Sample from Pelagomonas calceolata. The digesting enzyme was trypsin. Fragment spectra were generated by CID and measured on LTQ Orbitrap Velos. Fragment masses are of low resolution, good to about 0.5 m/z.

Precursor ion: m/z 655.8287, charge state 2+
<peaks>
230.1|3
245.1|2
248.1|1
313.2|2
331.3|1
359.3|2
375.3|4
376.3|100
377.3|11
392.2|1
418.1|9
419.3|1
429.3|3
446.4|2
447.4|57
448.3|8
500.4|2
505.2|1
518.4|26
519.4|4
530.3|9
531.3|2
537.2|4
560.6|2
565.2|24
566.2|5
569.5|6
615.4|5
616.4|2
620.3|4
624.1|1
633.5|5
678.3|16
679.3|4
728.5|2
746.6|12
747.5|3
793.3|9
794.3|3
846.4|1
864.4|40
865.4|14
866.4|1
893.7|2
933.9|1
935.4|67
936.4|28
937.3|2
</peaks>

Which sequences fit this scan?
1. (ac)-MEDFLDAAK(tmt) | 0.99

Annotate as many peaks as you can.
376.3	y1
935.4	b8
447.4	y2
864.4	b7
936.4	b8+i
518.4	y3
565.2	b4
678.3	b5
865.4	b7+i
746.6	y5
377.3	y1+i
793.3	b6
418.1	b3
448.3	y2+i
569.5	y8^2
633.5	y4
566.2	b4+i
615.4	y4-18
679.3	b5+i
537.2	a4
519.4	y3+i
429.3	y2-18
794.3	b6+i
747.5	y5+i
728.5	y5-18
846.4	b7-18